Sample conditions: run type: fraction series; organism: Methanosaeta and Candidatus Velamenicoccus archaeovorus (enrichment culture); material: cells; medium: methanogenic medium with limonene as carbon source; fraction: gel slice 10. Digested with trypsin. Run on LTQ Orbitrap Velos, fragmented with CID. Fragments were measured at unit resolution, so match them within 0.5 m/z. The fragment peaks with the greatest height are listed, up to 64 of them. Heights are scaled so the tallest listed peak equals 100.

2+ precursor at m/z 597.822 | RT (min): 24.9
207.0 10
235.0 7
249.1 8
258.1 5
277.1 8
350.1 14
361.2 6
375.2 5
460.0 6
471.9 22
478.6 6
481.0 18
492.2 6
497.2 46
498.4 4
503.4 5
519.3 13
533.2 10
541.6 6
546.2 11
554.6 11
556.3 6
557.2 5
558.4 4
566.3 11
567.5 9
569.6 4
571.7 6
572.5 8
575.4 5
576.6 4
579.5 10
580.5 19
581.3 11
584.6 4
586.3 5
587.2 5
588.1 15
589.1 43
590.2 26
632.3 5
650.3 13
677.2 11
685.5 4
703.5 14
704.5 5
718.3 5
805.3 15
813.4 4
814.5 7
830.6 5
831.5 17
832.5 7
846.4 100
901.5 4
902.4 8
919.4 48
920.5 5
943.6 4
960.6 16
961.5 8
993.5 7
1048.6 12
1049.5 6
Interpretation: SFEQISKVEK (99%)
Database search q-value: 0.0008 | Order taken from the database: I5-S6
Explained peaks:
* 207.0 = a_2
* 235.0 = b_2
* 375.2 = y_3
* 471.9 = y_8-H2O++
* 481.0 = y_8++
* 492.2 = b_4
* 503.4 = y_4
* 554.6 = y_9++
* 589.1 = precursor-H2O++
* 685.5 = y_6-H2O
* 703.5 = y_6
* 704.5 = y_6 13C
* 813.4 = y_7-H2O
* 814.5 = y_7-NH3
* 831.5 = y_7
* 832.5 = y_7 13C
* 901.5 = b_8-H2O
* 902.4 = b_8-NH3
* 919.4 = b_8
* 920.5 = b_8 13C
* 943.6 = y_8-NH3
* 960.6 = y_8
* 961.5 = y_8 13C
* 1048.6 = b_9
* 1049.5 = b_9 13C